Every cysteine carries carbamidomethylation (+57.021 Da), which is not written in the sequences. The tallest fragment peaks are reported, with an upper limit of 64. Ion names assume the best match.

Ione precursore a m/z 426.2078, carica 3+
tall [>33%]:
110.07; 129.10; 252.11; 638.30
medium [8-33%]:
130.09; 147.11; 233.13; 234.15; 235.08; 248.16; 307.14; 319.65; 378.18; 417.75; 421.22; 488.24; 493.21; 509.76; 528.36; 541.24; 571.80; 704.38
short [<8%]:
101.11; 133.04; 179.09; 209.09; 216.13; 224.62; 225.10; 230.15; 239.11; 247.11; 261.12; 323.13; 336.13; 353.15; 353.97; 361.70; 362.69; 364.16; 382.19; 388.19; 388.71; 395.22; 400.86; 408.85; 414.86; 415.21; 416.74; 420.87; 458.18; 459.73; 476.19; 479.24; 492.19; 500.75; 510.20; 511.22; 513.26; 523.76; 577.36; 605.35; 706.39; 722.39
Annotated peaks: 147.11 (y1 +K) | 307.14 (y2 +C) | 378.18 (y3 +A) | 541.24 (y4 +Y) | 638.30 (y5 +P) | 319.65 (y5^2+) | 513.26 (y9^2+) | 388.19 (y10^3+ +H) | 252.11 (b2 +NH) | 353.15 (b3 +T) | 511.22 (b5 +GT) | 129.10 (y1-18) | 130.09 (y1-17) | 235.08 (b2-17) | 336.13 (b3-17) | 493.21 (b5-18) | 247.11 (b5-18^2+) | 230.15 (TK internal) | 233.13 (PY-28 internal) | 239.11 (HT internal) | 261.12 (PY internal) | 492.19 (PYAC internal) | 101.11 (immonium K) | 110.07 (immonium H) | 133.04 (immonium C(cam))
Peptide matches:
#1 NHTGTKPYACK - 99%
Modifications: only the fixed ones
Elemental formula: C54H85N17O17S
Monoisotopic mass: 1275.6030 Da
Precursor mass error: -1.1 ppm
Share of listed intensity explained: 67%
Source protein: Zinc finger protein 260 (ZNF260, Q3ZCT1)
Organism: Homo sapiens
Measured neutral mass: 1275.602 Da

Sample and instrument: Sampled organism(s): Homo sapiens. Sample details: strain: U2OS; treatment: hydroxyurea; time: 24 h; extract: His10-SUMO-2 conjugate purification (denaturing). Proteolysis was carried out with trypsin. Dissociation method: HCD.